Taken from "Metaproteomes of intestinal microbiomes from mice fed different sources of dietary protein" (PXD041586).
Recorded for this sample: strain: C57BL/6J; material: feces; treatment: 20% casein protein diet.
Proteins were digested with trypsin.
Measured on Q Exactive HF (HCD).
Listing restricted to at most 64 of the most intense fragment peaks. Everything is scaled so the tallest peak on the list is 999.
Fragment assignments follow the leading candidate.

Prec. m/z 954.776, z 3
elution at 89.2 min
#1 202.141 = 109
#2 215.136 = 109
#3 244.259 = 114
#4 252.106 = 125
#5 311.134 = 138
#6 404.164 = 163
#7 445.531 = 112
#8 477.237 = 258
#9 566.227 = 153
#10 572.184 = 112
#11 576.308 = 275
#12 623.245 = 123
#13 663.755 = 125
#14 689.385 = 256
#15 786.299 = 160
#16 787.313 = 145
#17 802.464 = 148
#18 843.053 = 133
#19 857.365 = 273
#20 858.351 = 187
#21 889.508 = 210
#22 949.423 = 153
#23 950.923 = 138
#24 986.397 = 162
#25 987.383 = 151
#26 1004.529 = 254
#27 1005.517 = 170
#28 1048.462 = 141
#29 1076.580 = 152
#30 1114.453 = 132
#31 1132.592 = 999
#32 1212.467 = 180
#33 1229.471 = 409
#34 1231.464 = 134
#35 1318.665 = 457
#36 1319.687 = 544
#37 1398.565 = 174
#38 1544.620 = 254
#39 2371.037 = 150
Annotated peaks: {"477.237": "y4", "576.308": "y5", "689.385": "y6", "802.464": "y7", "889.508": "y8", "1004.529": "y9", "1132.592": "y11", "1318.665": "y12", "252.106": "b2", "566.227": "b5", "623.245": "b6", "786.299": "b7", "857.365": "b8", "986.397": "b9", "1114.453": "b10", "1229.471": "b11", "663.755": "b12^2", "1544.620": "b14", "987.383": "b18^2", "1212.467": "b11-NH3"}
Sequence: NHNAEGYAEQDPAFWGADSLLVNTSR
Assignment confidence: secure, 99%
Modified residues: none
Monoisotopic mass: 2861.3005 Da
Bond coverage: 17 of 25
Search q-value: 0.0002
Protein: Sucrase-isomaltase, intestinal (Sis, F8VQM5)
Position in protein: 651-676
Stretches of unproven order: N1-H2, N3-E5, A13-F14, G16-A17, N23-R26